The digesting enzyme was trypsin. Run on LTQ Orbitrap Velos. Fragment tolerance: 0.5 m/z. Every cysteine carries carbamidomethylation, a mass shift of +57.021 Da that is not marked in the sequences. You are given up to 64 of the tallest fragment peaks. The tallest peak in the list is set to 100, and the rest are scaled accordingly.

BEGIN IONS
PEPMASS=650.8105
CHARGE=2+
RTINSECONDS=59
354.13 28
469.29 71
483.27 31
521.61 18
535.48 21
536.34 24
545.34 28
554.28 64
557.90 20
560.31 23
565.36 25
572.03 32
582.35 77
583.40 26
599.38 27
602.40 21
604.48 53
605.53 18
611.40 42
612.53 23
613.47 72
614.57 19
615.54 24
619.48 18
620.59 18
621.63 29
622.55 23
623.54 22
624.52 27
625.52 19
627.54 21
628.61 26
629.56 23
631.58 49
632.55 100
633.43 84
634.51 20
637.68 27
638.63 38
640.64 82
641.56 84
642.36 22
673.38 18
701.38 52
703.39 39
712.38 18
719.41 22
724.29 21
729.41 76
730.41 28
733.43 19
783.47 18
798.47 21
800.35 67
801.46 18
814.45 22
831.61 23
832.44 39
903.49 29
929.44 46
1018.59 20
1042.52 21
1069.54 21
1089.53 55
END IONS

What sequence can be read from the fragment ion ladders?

A precursor at m/z 650.8105 with charge 2+ means a neutral mass of 1299.606 Da.

With water plus a proton (19.018) as the starting point, the y ladder from the C-terminus reads:
y ion 469.29: +450.27 = residues left unassigned
y ion 582.35: +113.06 = L/I
y ion 729.41: +147.06 = F
y ion 800.35: +70.94 = A
y ion 929.44: +129.09 = E
y ion 1042.52: +113.08 = L/I
Between the last y ion and the whole peptide (MH+): 258.09 = possibly E + E

b ladder (N-terminus first), start = proton (1.007):
b ion 719.41: +718.40 = residues left unassigned
b ion 832.44: +113.03 = L/I
Going from the last b ion to the whole peptide (MH+ minus water): 450.16 = residues left unassigned

Together the steps give (258.09 Da)LEAFL(450.27 Da), with each open stretch written as its mass. Mass does not tell L from I, so L stands for either.

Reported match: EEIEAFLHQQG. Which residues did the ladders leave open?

The gap of 258.09 is EE, calculated 258.085.
The gap of 450.27 is HQQG, calculated 450.198.
Peptide mass: 1299.610 Da (calculated).

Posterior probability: 99%
Explained peaks: [(469.29, "y4+"), (582.35, "y5+"), (729.41, "y6+"), (800.35, "y7+"), (929.44, "y8+"), (1042.52, "y9+"), (719.41, "b6+"), (832.44, "b7+"), (613.47, "b10++"), (712.38, "y6-NH3+"), (354.13, "b3-H2O+"), (483.27, "b4-H2O+"), (554.28, "b5-H2O+"), (701.38, "b6-H2O+"), (814.45, "b7-H2O+"), (1069.54, "a9+"), (641.56, "prec-H2O++"), (583.40, "y5+ isotope"), (730.41, "y6+ isotope"), (801.46, "y7+ isotope")]